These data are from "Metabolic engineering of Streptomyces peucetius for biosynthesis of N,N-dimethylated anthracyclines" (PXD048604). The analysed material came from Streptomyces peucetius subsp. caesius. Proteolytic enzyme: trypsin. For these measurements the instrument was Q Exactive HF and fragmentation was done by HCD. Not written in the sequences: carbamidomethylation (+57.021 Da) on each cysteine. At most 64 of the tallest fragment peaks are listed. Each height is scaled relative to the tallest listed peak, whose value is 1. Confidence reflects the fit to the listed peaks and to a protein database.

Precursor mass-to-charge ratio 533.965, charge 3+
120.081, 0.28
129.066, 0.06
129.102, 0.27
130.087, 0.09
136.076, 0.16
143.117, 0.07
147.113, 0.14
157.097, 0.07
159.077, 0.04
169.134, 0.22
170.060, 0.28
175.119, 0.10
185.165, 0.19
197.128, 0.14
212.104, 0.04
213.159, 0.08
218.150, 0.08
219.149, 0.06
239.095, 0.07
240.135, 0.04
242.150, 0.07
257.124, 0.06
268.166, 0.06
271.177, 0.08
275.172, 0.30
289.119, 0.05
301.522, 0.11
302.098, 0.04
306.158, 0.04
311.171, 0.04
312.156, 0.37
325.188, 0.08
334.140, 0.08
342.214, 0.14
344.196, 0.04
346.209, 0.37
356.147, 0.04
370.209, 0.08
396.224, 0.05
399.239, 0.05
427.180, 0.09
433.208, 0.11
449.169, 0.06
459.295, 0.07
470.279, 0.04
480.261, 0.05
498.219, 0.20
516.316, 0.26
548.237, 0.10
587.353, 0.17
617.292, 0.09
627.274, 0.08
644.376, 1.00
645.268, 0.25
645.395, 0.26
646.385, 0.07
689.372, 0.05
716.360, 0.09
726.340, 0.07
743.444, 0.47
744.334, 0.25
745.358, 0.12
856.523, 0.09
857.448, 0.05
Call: PVDN[Deamidated]AFVIVGAGLAGAK, probability 98%
PTMs: deamidation on N4
Intensity explained: 64%
Backbone bonds with an ion: 14 of 16
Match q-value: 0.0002
Neutral mass: 1598.873 Da
Fragment matches: 120.08: imm. F; 129.07: internal GA; 129.10: y1-18; 130.09: y1-17; 147.11: y1; 157.10: internal VG; 169.13: a2; 185.17: internal VI-28; 197.13: b2; 213.16: internal VI; 218.15: y2; 242.15: internal AGL; 275.17: y3; 302.10: internal DN[Deamidated]A; 312.16: b3; 334.14: internal N[Deamidated]AF; 346.21: y4; 427.18: b4; 433.21: internal N[Deamidated]AFV; 449.17: internal DN[Deamidated]AF; 459.30: y5; 498.22: b5; 516.32: y6; 587.35: y7; 627.27: b6-18; 644.38: y8; 726.34: b7-18; 743.44: y9; 856.52: y10; 857.45: b8